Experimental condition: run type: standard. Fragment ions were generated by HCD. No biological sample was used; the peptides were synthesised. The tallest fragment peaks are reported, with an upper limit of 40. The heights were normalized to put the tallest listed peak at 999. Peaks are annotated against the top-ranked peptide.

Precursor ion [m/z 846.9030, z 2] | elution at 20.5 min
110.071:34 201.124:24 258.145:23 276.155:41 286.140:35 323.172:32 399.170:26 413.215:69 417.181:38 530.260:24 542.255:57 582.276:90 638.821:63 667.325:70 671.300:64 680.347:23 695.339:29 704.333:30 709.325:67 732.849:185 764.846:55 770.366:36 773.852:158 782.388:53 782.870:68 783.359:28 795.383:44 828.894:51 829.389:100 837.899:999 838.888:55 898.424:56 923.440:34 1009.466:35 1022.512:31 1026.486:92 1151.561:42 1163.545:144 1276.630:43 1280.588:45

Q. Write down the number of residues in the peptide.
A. Length: 14 residues.

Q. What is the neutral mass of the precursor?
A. It comes to 1691.791 Da, via (m/z − 1.00728) × 2.

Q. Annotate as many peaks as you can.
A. 276.155 is y2 | 413.215 is y3 | 542.255 is y4 | 671.300 is y5 | 770.366 is y6 | 898.424 is y7 | 1026.486 is y8 | 1163.545 is y9 | 582.276 is y9++ | 1276.630 is y10 | 638.821 is y10++ | 704.333 is y11++ | 732.849 is y12++ | 782.388 is y13++ | 286.140 is b3 | 417.181 is b4 | 530.260 is b5 | 667.325 is b6 | 795.383 is b7 | 923.440 is b8 | 1022.512 is b9 | 1151.561 is b10 | 1280.588 is b11 | 709.325 is b12++ | 773.852 is b13++ | 1009.466 is y8-NH3 | 695.339 is y11-H2O++ | 399.170 is b4-H2O | 764.846 is b13-H2O++ | 201.124 is a2 | 258.145 is a3 | 837.899 is prec-H2O++ | 110.071 is immonium H

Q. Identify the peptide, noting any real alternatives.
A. EVGMLHQQVEEHEK, probability 99%

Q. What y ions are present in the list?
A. y2, y3, y4, y5, y6, y7, y8, y9, y10, y11, y12 and y13.

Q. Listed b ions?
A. b3, b4, b5, b6, b7, b8, b9, b10, b11, b12 and b13.

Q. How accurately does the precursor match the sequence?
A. Error -1.3 ppm vs. calculated m/z 846.9041.